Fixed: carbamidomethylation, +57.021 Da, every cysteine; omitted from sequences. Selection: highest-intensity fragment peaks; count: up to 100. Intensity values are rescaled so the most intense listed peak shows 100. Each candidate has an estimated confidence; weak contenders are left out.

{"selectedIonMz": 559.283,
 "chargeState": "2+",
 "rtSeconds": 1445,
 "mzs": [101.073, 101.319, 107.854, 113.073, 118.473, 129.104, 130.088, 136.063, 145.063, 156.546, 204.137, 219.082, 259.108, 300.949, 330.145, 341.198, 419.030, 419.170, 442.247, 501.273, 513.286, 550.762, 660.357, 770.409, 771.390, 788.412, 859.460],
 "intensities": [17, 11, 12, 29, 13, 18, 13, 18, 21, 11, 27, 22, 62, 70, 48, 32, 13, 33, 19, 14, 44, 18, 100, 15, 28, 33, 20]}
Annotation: 204.14 -> y2, 341.20 -> y3, 442.25 -> y4, 513.29 -> y5, 660.36 -> y6, 788.41 -> y7, 859.46 -> y8, 145.06 -> b2, 259.11 -> b3, 330.15 -> b4, 129.10 -> y1-H2O, 130.09 -> y1-NH3, 770.41 -> y7-H2O, 771.39 -> y7-NH3, 550.76 -> precursor-NH3++, 101.07 -> immonium Q
Sequence: SGNAQFATHGK (prob. 0.99)
Matched intensity: 67%
Protein: lipoate--protein ligase (lplJ, A0A1D2LUD1)
Location: 133-143
Observed mass: 1116.551 Da
Order not shown by the fragments: S1-G2, G10-K11

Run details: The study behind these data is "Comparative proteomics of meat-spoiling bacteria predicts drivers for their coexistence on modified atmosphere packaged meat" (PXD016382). The sample: material: bacterial cells; medium: meat simulation medium; time: exponential growth phase. The protein sample was treated with trypsin for digestion. Spectra were acquired by HCD fragmentation; the instrument was Q Exactive HF-X.